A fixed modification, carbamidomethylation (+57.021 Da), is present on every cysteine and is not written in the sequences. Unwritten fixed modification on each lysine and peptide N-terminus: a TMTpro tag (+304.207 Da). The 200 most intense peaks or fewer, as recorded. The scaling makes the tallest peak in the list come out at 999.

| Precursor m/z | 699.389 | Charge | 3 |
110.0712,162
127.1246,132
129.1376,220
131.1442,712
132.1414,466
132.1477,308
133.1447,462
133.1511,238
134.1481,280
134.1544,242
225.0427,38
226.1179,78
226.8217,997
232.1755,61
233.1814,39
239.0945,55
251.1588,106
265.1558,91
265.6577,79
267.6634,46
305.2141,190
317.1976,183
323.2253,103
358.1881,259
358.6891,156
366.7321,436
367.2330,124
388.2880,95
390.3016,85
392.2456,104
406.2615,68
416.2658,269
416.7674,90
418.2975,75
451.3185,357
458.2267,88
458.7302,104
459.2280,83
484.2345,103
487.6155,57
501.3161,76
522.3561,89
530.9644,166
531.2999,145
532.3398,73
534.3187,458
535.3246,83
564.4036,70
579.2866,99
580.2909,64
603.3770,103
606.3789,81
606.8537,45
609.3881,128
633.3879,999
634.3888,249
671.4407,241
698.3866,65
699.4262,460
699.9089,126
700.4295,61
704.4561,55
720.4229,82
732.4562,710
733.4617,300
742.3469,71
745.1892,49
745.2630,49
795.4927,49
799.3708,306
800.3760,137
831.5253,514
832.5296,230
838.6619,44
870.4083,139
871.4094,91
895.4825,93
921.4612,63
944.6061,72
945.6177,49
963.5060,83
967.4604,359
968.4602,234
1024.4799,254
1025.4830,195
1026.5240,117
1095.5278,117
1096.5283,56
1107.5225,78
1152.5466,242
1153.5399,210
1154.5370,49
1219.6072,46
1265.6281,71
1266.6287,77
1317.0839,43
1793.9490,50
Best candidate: TQVVVLGAGPAGYS[+27.9949]AAFR
Assignment confidence: probable, 85%
Mods: formylation on S14
Explained intensity: 58%
Bonds covered: 13 of 17
Neutral mass: 2095.145 Da
Residues the ladder does not order: S14-R18
Fragment annotation: [(633.3879, "b3"), (131.1442, "tag reporter"), (732.4562, "b4"), (831.5253, "b5"), (132.1414, "tag reporter"), (133.1447, "tag reporter"), (534.3187, "b2"), (967.4604, "y9"), (132.1477, "tag reporter"), (799.3708, "y7"), (733.4617, "b4+i"), (134.1481, "tag reporter"), (1024.4799, "y10"), (634.3888, "b3+i"), (134.1544, "tag reporter"), (1152.5466, "y12"), (133.1511, "tag reporter"), (968.4602, "y9+i"), (832.5296, "b5+i"), (129.1376, "tag reporter"), (1153.5399, "y12+i"), (1025.4830, "y10+i"), (305.2141, "cleaved tag"), (870.4083, "y8"), (800.3760, "y7+i"), (127.1246, "tag reporter"), (1095.5278, "y11"), (484.2345, "y9(2+)"), (579.2866, "y5"), (871.4094, "y8+i"), (535.3246, "b2+i"), (226.1179, "AGP internal"), (1266.6287, "y13+i"), (944.6061, "b6"), (1265.6281, "y13"), (742.3469, "y6"), (406.2615, "b1"), (580.2909, "y5+i"), (1096.5283, "y11+i"), (704.4561, "a4"), (945.6177, "b6+i"), (1154.5370, "y12+2i")]

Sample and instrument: The protease used was trypsin. Acquisition instrument: Orbitrap Fusion Lumos.